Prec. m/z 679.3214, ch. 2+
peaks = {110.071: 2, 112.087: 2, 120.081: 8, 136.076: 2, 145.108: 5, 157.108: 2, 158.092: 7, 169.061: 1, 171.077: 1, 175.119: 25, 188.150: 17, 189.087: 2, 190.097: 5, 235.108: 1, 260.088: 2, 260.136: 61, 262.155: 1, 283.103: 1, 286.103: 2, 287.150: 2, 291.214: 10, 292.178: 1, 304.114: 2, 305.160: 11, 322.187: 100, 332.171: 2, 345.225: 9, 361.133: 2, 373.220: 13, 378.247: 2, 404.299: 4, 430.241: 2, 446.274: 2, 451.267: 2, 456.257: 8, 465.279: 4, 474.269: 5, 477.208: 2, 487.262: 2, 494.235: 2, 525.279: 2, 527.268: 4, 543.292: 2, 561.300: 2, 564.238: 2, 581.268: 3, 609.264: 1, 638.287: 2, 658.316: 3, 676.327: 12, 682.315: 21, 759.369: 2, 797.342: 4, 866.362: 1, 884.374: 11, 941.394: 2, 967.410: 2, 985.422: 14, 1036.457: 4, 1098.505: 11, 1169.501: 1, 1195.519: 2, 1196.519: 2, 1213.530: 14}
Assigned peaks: y1 (175.119), y2 (322.187), y4 (494.235), y5 (581.268), y6 (682.315), y7 (797.342), y8 (884.374), y9 (985.422), y10 (1098.505), b1 (260.136), b2 (373.220), b3 (474.269), b4 (561.300), b5 (676.327), b9 (1036.457), y1-H2O (157.108), y1-NH3 (158.092), y2-NH3 (305.160), y4-NH3 (477.208), y5-NH3 (564.238), y8-H2O (866.362), y9-H2O (967.410), b3-H2O (456.257), b4-H2O (543.292), b5-H2O (658.316), b6-H2O (759.369), a2 (345.225), a3 (446.274), internal-TS-H2O (171.077), internal-TS (189.087), internal-SGD (260.088), internal-TSD-H2O (286.103), internal-TSD (304.114), internal-DTSG (361.133), immonium R-NH3 (112.087), immonium F (120.081), intact tag (145.108)
Proposed peptides:
1. (itraq4)-DITSDTSGDFR, firm
PTMs: an iTRAQ 4-plex tag on the N-terminus
Mass error: +0.2 ppm
Cleavages seen: 9 of 10
Taxon: Mus musculus
Residues whose order the peaks leave open: G8-D9

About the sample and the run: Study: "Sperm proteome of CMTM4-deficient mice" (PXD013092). Taxon: Mus musculus. Sample details: material: sperm; itraq mix: Cmtm4 knockout and wild type. The proteins had been digested by trypsin. The experiment used Q Exactive as its mass spectrometer.